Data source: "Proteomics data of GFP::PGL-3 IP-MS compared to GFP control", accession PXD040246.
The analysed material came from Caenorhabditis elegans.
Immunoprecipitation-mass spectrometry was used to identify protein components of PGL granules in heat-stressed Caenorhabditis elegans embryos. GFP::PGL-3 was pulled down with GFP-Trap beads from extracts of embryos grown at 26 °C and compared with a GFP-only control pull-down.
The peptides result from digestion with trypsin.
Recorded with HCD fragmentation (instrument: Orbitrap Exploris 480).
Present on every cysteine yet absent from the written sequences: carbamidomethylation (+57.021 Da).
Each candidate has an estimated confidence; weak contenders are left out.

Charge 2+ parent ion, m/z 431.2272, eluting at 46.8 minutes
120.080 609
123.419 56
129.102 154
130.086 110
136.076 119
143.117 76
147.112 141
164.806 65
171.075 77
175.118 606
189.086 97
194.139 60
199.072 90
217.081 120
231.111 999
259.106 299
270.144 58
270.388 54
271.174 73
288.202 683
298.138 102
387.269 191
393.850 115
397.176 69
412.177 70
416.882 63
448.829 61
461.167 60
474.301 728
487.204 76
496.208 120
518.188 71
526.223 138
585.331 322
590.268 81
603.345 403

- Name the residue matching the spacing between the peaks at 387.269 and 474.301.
  Observed 87.032, residue mass 87.032, matched to serine (S).

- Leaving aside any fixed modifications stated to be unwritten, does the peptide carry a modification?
  Modified: yes (cyclisation to pyroglutamate on the N-terminus).

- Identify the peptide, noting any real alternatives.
  [Gln->pyro-Glu]-QFESVLR (confident, 99%)

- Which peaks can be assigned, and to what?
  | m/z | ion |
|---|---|
| 231.11 | a(2)+ |
| 474.30 | y(4)+ |
| 288.20 | y(2)+ |
| 120.08 | immonium F |
| 175.12 | y(1)+ |
| 603.35 | y(5)+ |
| 585.33 | y(5)-H2O+ |
| 259.11 | b(2)+ |
| 387.27 | y(3)+ |
| 217.08 | int(ES) |
| 189.09 | int(ES-CO) |
| 199.07 | int(ES-H2O) |
| 271.17 | y(2)-NH3+ |

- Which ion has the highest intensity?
  It is a(2)+ at m/z 231.111: the first 2 residues (QF), charge 1+, minus CO.